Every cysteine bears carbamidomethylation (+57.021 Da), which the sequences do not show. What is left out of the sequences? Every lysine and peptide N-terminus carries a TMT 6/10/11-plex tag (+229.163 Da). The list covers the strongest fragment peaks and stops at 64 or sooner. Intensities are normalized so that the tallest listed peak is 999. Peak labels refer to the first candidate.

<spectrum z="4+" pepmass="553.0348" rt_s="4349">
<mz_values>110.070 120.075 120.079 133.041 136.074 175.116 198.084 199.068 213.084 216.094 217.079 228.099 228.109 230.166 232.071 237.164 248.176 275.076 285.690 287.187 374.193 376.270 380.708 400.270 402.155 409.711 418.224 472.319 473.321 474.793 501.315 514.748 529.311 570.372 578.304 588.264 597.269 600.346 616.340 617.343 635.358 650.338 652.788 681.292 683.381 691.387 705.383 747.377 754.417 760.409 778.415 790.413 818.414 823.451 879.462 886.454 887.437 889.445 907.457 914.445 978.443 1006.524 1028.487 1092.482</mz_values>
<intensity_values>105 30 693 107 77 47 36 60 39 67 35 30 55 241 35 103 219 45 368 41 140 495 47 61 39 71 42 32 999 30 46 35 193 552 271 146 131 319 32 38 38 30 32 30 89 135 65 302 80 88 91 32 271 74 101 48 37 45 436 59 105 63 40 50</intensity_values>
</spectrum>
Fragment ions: imm. F = 120.079; imm. C(cam) = 133.041; internal NT-H2O = 198.084; internal NT = 216.094; intact tag = 230.166; internal AC = 232.071; y2++ = 237.164; internal CN = 275.076; y3++ = 285.690; b1 = 287.187; y1 = 376.270; b2 = 400.270; internal NTEG = 402.155; y2 = 473.321; a3 = 501.315; b3 = 529.311; y3 = 570.372; b4 = 600.346; y9++ = 616.340; b5-CH4SO = 683.381; b5 = 747.377; b6-CH4SO = 754.417; b6 = 818.414; b7-CH4SO = 914.445; b7 = 978.443; b8-CH4SO = 1028.487; b8 = 1092.482
First choice: GLEAM(+15.99)ACNTEGFLPPK 99%
PTMs: oxidation on M5
Chemical formula: C91[13C]8H159N21[15N]2O29S2
Matched intensity: 64%
Backbone bonds with an ion: 11 of 15
Taxon: Mus musculus
Order not shown by the fragments: T9-L13

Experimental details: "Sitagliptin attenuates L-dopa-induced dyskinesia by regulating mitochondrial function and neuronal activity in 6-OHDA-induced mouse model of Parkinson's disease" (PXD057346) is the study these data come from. The sample originates from Mus musculus. The sample: run type: fraction series; material: striatum; mixed conditions: vehicle + L-dopa and sitagliptin + L-dopa; fraction: fraction 07. The protease used was trypsin. Peptides were fragmented with HCD and the spectra were recorded on Orbitrap Exploris 240.